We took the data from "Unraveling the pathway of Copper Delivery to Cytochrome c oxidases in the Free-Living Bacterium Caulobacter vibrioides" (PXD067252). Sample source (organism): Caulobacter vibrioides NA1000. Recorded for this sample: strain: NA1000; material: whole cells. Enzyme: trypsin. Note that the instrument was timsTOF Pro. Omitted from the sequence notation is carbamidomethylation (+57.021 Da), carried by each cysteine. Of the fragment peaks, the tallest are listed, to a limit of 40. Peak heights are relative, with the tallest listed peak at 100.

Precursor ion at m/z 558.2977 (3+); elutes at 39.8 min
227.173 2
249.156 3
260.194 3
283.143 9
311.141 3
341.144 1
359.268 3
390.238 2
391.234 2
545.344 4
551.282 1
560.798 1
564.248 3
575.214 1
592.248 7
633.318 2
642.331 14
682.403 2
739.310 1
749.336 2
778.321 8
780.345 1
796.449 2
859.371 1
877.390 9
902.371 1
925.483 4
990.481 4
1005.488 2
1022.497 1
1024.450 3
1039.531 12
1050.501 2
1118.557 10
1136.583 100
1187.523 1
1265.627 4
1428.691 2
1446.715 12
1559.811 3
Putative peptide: LLYFPNENHWVLK, very strong
PTMs: none; Formula: C82H117N19O19; Calculated mass: 1671.8773 Da; Backbone bonds with an ion: 11 of 12; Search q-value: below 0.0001; From protein: Acylamino-acid-releasing enzyme (CCNA_02065, A0A0H3C9P9); Protein positions: 662-674; Species: Caulobacter vibrioides; Neutral mass: 1671.871 Da
Annotated peaks: 260.194 -> y2, 359.268 -> y3, 545.344 -> y4, 682.403 -> y5, 796.449 -> y6, 925.483 -> y7, 1039.531 -> y8, 1136.583 -> y9, 642.331 -> y10++, 1446.715 -> y11, 1559.811 -> y12, 227.173 -> b2, 390.238 -> b3, 1022.497 -> y8-NH3, 1118.557 -> y9-H2O, 1265.627 -> y10-H2O, 633.318 -> y10-H2O++, 1428.691 -> y11-H2O, 283.143 -> internal-YF-CO, 311.141 -> internal-YF, 341.144 -> internal-PNE, 592.248 -> internal-PNENH, 778.321 -> internal-PNENHW